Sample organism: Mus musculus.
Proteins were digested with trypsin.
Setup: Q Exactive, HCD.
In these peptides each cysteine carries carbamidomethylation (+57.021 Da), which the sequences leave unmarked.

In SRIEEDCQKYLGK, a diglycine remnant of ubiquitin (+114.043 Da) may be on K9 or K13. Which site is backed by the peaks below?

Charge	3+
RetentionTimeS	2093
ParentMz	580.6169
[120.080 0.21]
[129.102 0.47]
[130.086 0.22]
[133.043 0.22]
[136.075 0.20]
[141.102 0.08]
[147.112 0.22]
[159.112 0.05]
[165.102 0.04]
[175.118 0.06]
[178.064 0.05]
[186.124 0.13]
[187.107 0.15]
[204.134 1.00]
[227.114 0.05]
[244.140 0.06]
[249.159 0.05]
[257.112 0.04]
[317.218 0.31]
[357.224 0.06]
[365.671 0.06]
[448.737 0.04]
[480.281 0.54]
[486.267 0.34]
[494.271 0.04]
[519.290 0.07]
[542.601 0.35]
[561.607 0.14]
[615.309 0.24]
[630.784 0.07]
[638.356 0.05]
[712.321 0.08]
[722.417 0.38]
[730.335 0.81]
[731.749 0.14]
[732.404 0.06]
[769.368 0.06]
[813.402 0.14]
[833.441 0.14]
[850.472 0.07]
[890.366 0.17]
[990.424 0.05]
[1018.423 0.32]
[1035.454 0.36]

The peptide is SRIEEDCQK(gg)YLGK; the site is K9. The fragment evidence, y2+ at 204.134, y3+ at 317.218 and y4+ at 480.281, agrees with K9 but not with K13.

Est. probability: 0.99
Annotation: 147.112 is y1+; 204.134 is y2+; 317.218 is y3+; 159.112 is y3++; 480.281 is y4+; 722.417 is y5+; 850.472 is y6+; 244.140 is b2+; 357.224 is b3+; 486.267 is b4+; 615.309 is b5+; 730.335 is b6+; 365.671 is b6++; 890.366 is b7+; 1018.423 is b8+; 630.784 is b9++; 712.321 is b10++; 129.102 is y1-H2O+; 130.086 is y1-NH3+; 186.124 is y2-H2O+; 187.107 is y2-NH3+; 227.114 is b2-NH3+; 990.424 is a8+; 519.290 is int. K(gg)YL; 133.043 is imm C(cam); 136.075 is imm Y